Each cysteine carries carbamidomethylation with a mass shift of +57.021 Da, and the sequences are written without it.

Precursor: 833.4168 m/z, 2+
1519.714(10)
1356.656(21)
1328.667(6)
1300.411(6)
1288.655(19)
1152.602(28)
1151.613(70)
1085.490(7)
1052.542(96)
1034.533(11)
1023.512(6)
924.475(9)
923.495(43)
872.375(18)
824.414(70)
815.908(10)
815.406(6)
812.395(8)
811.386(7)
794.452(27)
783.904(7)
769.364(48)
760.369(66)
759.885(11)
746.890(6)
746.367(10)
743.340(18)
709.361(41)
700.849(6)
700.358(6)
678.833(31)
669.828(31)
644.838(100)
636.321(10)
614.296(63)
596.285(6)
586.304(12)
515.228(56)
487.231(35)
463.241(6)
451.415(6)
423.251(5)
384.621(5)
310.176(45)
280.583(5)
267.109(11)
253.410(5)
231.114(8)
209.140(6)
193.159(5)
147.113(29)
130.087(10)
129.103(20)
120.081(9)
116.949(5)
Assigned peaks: y1 = 147.113 | y2 = 310.176 | y7 = 794.452 | y8 = 923.495 | y9 = 1052.542 | y10 = 1151.613 | y11 = 1288.655 | y11^2 = 644.838 | y12^2 = 709.361 | y13^2 = 759.885 | b4 = 515.228 | b5 = 614.296 | b6 = 743.340 | b7 = 872.375 | b9 = 1085.490 | b12 = 1356.656 | b12^2 = 678.833 | b13 = 1519.714 | b13^2 = 760.369 | y1-18 = 129.103 | y1-17 = 130.087 | y9-18 = 1034.533 | y11-17^2 = 636.321 | y12-18^2 = 700.358 | y12-17^2 = 700.849 | b2-18 = 231.114 | b5-18 = 596.285 | b12-18^2 = 669.828 | a4 = 487.231 | a5 = 586.304 | a12 = 1328.667 | parent-18^2 = 824.414 | int EH = 267.109 | Imm-F = 120.081
Top candidate: FTEHVEEGRASLYK
P(correct): 0.99
Alternatives: none found
Molecular formula: C74H112N20O24
Calculated mass: 1664.8158 Da
Matched intensity: 84%
Bond coverage: 10 of 13
Protein: Flavin-containing monooxygenase 1 (Fmo1, P50285)
Taxon: Mus musculus
Measured neutral mass: 1664.819 Da

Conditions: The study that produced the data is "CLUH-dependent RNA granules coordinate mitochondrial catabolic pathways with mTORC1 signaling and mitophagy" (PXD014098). The sample comes from Mus musculus. Sample details: material: primary hepatocytes; genotype: liver-specific Cluh knockout. Protein cleavage by trypsin. Acquisition details: instrument Q Exactive, fragmentation HCD.